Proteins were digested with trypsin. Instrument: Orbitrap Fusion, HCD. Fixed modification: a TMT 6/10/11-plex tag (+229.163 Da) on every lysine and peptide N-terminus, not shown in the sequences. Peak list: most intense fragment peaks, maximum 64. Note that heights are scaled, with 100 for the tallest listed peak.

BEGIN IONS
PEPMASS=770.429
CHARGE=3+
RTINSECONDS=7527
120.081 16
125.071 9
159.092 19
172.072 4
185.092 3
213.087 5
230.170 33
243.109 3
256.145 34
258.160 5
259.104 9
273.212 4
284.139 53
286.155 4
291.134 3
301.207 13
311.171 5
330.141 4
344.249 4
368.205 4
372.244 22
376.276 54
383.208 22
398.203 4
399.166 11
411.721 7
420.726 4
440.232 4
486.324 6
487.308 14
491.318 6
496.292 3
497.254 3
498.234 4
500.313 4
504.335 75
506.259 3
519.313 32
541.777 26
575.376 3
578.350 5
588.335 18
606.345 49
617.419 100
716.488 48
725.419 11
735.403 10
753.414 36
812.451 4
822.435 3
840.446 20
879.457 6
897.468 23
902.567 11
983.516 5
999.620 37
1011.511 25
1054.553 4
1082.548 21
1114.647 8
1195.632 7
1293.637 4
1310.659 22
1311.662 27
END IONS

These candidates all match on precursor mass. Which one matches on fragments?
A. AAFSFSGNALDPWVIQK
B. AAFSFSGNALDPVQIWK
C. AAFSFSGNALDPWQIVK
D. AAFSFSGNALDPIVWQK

AAFSFSGNALDPWVIQK, candidate A.

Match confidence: high
Annotated peaks: Imm-F at 120.081, Imm-W at 159.092, int. GN at 172.072, int. DP-CO at 185.092, int. DP at 213.087, cleaved tag at 230.170, int. GNA at 243.109, int. PW-CO at 256.145, int. WV-CO at 258.160, int. SGN at 259.104, a1 at 273.212, int. PW at 284.139, int. WV at 286.155, b1 at 301.207, int. SGNA at 330.141, a2 at 344.249, b2 at 372.244, y1 at 376.276, int. PWV at 383.208, int. DPW at 399.166, y2-H2O at 486.324, y2-NH3 at 487.308, a3 at 491.318, int. PWVI at 496.292, int. DPWV at 498.234, y6^2 at 500.313, y2 at 504.335, b3 at 519.313, a4 at 578.350, b4-H2O at 588.335, b4 at 606.345, y3 at 617.419, y4 at 716.488, a5 at 725.419, b5-H2O at 735.403, b5 at 753.414, a6 at 812.451, b6-H2O at 822.435, b6 at 840.446, b7-H2O at 879.457, b7 at 897.468, y5 at 902.567, a8 at 983.516, y6 at 999.620, b8 at 1011.511, a9 at 1054.553, b9 at 1082.548, y7 at 1114.647, b10 at 1195.632, b11-NH3 at 1293.637, b11 at 1310.659, b11 M+1 at 1311.662